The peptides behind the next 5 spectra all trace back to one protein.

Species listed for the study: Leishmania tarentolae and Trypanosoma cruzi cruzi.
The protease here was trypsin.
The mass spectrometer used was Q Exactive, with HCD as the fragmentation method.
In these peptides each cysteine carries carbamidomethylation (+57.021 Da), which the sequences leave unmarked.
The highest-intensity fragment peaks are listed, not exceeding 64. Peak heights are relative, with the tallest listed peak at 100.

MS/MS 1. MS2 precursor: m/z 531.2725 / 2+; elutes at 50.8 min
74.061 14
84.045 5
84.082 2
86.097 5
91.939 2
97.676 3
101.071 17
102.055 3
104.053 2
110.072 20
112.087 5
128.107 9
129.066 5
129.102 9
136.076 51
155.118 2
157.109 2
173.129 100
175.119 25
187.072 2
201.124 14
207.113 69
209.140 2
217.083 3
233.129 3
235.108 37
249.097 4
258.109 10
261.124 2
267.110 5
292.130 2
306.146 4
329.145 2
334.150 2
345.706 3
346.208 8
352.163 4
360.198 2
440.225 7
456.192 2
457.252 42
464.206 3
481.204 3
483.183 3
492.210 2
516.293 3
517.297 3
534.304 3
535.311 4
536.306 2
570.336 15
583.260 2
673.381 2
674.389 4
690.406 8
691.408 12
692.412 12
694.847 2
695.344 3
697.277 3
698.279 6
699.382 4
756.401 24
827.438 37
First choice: AYAGEIPANR 99%
Annotation:
84.045	Imm-E-H2O
86.097	Imm-L/I
101.071	int(AG-CO)
102.055	Imm-E
112.087	Imm-R-NH3
129.066	int(AG)
136.076	Imm-Y
157.109	y1-H2O
175.119	y1
187.072	int(GE)
207.113	a2
235.108	b2
258.109	int(AGE)
292.130	int(YAG)
306.146	b3
360.198	y3
440.225	y4-NH3
457.252	y4
492.210	b5
570.336	y5
699.382	y6
756.401	y7
827.438	y8

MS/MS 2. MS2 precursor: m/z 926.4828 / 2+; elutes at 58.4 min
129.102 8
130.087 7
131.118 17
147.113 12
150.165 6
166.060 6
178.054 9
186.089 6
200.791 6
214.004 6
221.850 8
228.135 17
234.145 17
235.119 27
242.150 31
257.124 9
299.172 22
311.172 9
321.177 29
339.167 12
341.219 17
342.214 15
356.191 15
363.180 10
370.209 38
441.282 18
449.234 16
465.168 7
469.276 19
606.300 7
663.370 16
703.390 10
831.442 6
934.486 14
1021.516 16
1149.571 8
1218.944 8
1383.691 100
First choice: LQGAVPHQSGVDTLQSSK 99%
Annotation:
129.102	y1-H2O
130.087	y1-NH3
147.113	y1
186.089	int(QG)
228.135	int(GAV)
234.145	y2
235.119	int(PH)
242.150	b2
257.124	int(QGA)
299.172	b3
321.177	y3
342.214	a4
356.191	int(QGAV)
363.180	int(PHQ)
370.209	b4
441.282	a5
449.234	y4
469.276	b5
606.300	int(PHQSGV)
663.370	y6
703.390	b7
831.442	b8
934.486	y9
1021.516	y10
1149.571	y11
1383.691	y13

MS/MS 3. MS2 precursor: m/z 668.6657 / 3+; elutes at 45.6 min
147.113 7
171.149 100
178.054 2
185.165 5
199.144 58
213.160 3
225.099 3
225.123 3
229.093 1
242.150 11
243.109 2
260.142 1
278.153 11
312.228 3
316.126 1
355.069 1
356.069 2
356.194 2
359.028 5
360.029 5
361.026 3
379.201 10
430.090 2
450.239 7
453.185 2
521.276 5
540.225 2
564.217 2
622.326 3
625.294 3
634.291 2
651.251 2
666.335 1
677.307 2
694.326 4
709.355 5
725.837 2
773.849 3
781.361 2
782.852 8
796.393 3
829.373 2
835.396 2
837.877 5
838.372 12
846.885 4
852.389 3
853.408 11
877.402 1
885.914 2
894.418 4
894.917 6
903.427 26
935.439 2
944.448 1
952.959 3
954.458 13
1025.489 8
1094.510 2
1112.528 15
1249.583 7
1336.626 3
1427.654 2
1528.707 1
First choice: VVLQNNSHSATGSSTAATMK 99%
Annotation:
147.113	y1
171.149	a2
185.165	int(VL-CO)
199.144	b2
213.160	int(VL)
225.099	int(SH)
229.093	int(NN)
242.150	int(LQ)
243.109	int(QN)
260.142	y2-H2O
278.153	y2
312.228	b3
316.126	int(NNS)
356.194	int(LQN)
379.201	y3
450.239	y4
453.185	int(NNSH)
521.276	y5
622.326	y6
625.294	y13²⁺
709.355	y7
725.837	y15²⁺
773.849	y16-H2O²⁺
782.852	y16²⁺
796.393	y8
835.396	y9-H2O
837.877	y17-H2O²⁺
838.372	y17-NH3²⁺
846.885	y17²⁺
853.408	y9
894.418	y18-H2O²⁺
894.917	y18-NH3²⁺
903.427	y18²⁺
944.448	y19-NH3²⁺
952.959	y19²⁺
954.458	y10
1025.489	y11
1094.510	y12-H2O
1112.528	y12
1249.583	y13
1336.626	y14

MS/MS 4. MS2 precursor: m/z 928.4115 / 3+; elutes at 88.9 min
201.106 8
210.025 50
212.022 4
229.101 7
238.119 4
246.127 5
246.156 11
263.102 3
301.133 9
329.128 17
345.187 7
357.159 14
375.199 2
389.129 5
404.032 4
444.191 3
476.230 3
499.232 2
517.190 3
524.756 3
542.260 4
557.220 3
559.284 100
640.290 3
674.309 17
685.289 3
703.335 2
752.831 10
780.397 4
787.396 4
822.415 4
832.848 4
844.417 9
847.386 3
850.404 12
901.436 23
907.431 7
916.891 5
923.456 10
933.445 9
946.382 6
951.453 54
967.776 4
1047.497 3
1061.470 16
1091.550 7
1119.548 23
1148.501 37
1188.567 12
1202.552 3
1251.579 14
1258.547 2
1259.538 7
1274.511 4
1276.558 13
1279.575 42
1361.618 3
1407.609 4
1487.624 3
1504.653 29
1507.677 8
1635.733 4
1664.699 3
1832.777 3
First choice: STRPSSSFTPACPMQSCGGLDPSEAR 99%
Annotation:
201.106	int(PM-CO)
229.101	int(PM)
246.156	y2
329.128	int(PAC)
345.187	b3
357.159	int(PMQ)
375.199	y3
389.129	int(CPM)
444.191	int(PMQS)
476.230	b9²⁺
517.190	int(CPMQ)
524.756	b10²⁺
542.260	y5-NH3
557.220	int(PACPM)
559.284	y5
640.290	b12²⁺
674.309	y6
703.335	b7
752.831	y14²⁺
787.396	y7
822.415	a8
832.848	y15²⁺
844.417	y8
850.404	b8
901.436	y9
916.891	y17²⁺
923.456	a9
933.445	b9-H2O
951.453	b9
1061.470	y10
1091.550	a11
1119.548	b11
1148.501	y11
1251.579	a12
1258.547	y12-H2O
1259.538	y12-NH3
1276.558	y12
1279.575	b12
1407.609	y13
1487.624	y14-NH3
1504.653	y14
1507.677	b14
1635.733	b15
1664.699	y15
1832.777	y17

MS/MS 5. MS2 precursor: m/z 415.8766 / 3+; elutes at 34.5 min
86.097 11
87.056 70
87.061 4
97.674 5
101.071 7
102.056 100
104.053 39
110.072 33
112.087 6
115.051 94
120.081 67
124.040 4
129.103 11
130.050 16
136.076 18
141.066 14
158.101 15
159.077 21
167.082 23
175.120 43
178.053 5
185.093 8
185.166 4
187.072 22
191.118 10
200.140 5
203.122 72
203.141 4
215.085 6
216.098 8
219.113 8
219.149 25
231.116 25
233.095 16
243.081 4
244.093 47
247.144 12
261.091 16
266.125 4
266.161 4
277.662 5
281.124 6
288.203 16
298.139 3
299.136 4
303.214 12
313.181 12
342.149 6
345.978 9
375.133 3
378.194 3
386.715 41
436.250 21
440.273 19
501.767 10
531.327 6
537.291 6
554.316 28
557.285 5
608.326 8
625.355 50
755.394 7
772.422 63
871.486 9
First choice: GGEMVFANHKR 99%
Annotation:
87.056	a2
102.056	Imm-E
104.053	Imm-M
110.072	Imm-H
112.087	Imm-R-NH3
115.051	b2
120.081	Imm-F
159.077	int(GE-CO)
175.120	y1
187.072	int(GE)
191.118	int(FA-CO)
203.122	int(MV-CO)
216.098	a3
219.113	int(FA)
219.149	int(VF-CO)
231.116	int(MV)
233.095	int(EM-CO)
243.081	int(EM-H2O)
244.093	b3
247.144	int(VF)
261.091	int(EM)
266.161	int(HK)
277.662	y4²⁺
303.214	y2
313.181	y5²⁺
375.133	b4
386.715	y6²⁺
436.250	y7²⁺
440.273	y3
501.767	y8²⁺
537.291	y4-NH3
554.316	y4
557.285	y9-H2O²⁺
608.326	y5-NH3
625.355	y5
755.394	y6-NH3
772.422	y6
871.486	y7

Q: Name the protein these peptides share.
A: Uncharacterized protein (LtaPh_2205300, A0A640KGD8, Leishmania tarentolae).

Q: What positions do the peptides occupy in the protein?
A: STRPSSSFTPACPMQSCGGLDPSEAR (97-122), AYAGEIPANR (159-168), VVLQNNSHSATGSSTAATMK (700-719), LQGAVPHQSGVDTLQSSK (720-737), GGEMVFANHKR (837-847).

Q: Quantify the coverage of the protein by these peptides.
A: The coverage comes to 85 of 892 residues, or 10%.